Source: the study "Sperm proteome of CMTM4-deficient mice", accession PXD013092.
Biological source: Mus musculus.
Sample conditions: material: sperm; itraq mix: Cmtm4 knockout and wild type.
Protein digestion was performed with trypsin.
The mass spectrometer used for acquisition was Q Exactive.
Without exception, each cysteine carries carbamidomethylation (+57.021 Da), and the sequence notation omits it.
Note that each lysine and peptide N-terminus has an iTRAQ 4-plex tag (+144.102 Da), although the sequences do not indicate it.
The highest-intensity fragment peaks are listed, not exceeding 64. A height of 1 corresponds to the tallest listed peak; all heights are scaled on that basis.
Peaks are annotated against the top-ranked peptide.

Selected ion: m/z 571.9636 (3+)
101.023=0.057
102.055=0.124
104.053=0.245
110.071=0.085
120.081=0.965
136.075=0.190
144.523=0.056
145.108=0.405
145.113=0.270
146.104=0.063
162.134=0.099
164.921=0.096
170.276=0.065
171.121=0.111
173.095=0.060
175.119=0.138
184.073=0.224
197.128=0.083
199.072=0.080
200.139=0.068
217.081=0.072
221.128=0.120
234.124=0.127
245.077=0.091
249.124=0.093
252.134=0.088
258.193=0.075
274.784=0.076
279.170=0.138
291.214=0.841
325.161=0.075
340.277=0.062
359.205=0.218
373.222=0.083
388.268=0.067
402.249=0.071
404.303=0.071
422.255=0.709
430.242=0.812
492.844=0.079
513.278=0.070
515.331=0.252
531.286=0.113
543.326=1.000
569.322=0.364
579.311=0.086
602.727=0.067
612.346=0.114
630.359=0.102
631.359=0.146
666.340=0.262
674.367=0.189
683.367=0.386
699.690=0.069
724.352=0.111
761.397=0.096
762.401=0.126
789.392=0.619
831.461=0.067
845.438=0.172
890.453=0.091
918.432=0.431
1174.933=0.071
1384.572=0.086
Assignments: 291.21 = y1 +K, 422.26 = y2 +M, 569.32 = y3 +F, 683.37 = y4 +N, 359.21 = b2 +VD, 430.24 = b3 +A, 543.33 = b4 +L, 674.37 = b5 +M, 789.39 = b6 +D, 918.43 = b7 +E, 666.34 = y4-NH3, 402.25 = a3, 515.33 = a4, 761.40 = a6, 217.08 = internal-DE-CO, 245.08 = internal-DE, 102.06 = imm. E, 104.05 = imm. M, 120.08 = imm. F, 145.11 = whole tag
Interpretation: VDALMDEINFMK
Assignment confidence: 0.99
Mods: only the fixed ones
Chemical formula: C70[13C]6H124N16[15N]2O22S2
Calculated monoisotopic mass: 1712.8721 Da
Matched intensity: 65%
Cleavages seen: 10 of 11
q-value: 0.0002
Observed mass: 1712.869 Da
Order not shown by the fragments: V1-D2